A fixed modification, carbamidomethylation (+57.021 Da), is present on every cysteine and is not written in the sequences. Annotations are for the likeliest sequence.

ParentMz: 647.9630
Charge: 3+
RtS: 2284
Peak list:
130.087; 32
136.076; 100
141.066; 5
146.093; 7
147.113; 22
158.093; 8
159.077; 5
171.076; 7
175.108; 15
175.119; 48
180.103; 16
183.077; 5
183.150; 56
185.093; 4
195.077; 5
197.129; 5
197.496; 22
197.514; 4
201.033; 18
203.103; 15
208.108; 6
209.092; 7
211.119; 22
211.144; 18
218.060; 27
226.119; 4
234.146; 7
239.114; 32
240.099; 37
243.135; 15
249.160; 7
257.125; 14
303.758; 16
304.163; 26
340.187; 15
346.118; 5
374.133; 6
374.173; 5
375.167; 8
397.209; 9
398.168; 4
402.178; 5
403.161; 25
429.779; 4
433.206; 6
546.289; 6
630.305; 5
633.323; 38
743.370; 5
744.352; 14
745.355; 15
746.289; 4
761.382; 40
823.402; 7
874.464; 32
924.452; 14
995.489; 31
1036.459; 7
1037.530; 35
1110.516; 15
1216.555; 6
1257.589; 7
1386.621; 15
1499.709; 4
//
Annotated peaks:
y1-NH3: 130.09
imm Y: 136.08
y1: 147.11
b2: 218.06
internal PIE: 340.19
b3: 346.12
y7: 823.40
y8: 924.45
y9: 995.49
y10: 1110.52
y11: 1257.59
y12: 1386.62
y13: 1499.71
Possible peptides:
* GCQPIEFDATGNRDYAK | 99%
Calculated monoisotopic mass: 1940.8687 Da | Share of listed intensity explained: 29% | Protein: Integrin alpha-V (FAM171B, A0A5F5PGU3) | Organism: Equus caballus

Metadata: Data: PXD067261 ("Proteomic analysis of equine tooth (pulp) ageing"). The sample was taken from Equus caballus. Conditions of this sample: material: dental pulp of cheek tooth; extract: guanidine hydrochloride extract. Digestion: trypsin. MS/MS acquired on Q Exactive HF.